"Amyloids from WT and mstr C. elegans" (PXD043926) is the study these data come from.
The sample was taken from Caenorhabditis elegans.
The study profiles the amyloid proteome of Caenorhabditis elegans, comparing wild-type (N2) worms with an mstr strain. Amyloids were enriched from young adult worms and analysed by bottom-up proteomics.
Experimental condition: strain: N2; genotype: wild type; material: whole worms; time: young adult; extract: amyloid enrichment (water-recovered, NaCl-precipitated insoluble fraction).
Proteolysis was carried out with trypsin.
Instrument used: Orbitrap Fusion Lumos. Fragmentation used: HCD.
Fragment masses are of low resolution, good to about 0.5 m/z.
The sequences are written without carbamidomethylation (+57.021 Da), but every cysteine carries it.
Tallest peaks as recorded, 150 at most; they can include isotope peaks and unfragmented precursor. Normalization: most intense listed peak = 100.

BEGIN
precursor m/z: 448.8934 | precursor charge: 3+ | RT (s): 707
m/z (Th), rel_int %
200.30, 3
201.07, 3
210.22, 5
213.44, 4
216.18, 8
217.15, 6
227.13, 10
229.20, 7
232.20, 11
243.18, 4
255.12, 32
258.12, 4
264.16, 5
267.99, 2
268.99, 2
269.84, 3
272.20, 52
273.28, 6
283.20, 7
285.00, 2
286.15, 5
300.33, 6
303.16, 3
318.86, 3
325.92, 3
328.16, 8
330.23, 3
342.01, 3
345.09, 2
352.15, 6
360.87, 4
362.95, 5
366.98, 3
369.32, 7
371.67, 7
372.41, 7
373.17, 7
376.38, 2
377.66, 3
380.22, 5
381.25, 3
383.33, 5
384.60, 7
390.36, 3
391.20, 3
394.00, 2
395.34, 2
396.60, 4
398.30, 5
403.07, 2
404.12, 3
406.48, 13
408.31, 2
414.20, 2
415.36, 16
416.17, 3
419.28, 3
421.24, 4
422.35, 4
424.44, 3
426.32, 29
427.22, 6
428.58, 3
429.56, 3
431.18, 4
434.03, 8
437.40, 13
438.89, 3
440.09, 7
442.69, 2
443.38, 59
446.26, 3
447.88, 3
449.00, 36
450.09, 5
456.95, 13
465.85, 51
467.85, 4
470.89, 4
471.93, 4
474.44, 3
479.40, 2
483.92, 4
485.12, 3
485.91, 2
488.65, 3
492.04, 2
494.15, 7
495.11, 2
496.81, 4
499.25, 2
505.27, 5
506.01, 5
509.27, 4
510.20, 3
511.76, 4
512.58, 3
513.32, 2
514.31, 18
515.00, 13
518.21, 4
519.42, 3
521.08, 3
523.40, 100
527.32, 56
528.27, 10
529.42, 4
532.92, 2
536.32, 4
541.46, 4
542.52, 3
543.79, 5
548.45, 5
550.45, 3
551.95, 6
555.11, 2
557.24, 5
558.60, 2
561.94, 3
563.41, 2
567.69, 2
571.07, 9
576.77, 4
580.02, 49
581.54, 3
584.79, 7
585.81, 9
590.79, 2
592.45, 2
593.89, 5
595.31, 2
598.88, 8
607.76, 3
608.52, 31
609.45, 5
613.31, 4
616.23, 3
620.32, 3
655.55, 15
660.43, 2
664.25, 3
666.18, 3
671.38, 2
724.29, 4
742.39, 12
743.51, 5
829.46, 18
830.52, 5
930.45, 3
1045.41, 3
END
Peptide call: WIDTSSKTGHGR
Estimated confidence: 99%
Mods: none
Molecular formula: C57H89N19O19
Mass error: +0.1 ppm
Matched intensity: 44%
Cleavages seen: 11 of 11
Source protein: Large ribosomal subunit protein uL3 (rpl-3, P50880)
Position in protein: 364-375
Organism: Caenorhabditis elegans
Measured neutral mass: 1343.658 Da
Order not fixed by the main ion series: none
Assigned peaks:
- 232.20: y2
- 369.32: y3
- 426.32: y4
- 527.32: y5
- 655.55: y6
- 742.39: y7
- 829.46: y8
- 465.85: y9^2
- 523.40: y10^2
- 580.02: y11^2
- 585.81: b11^2
- 406.48: y8-18^2
- 456.95: y9-18^2
- 514.31: y10-18^2
- 571.07: y11-18^2
- 272.20: a2
- 415.36: y8^2 or b3
- 427.22: y4 13C
- 528.27: y5 13C
- 743.51: y7 13C
- 830.52: y8 13C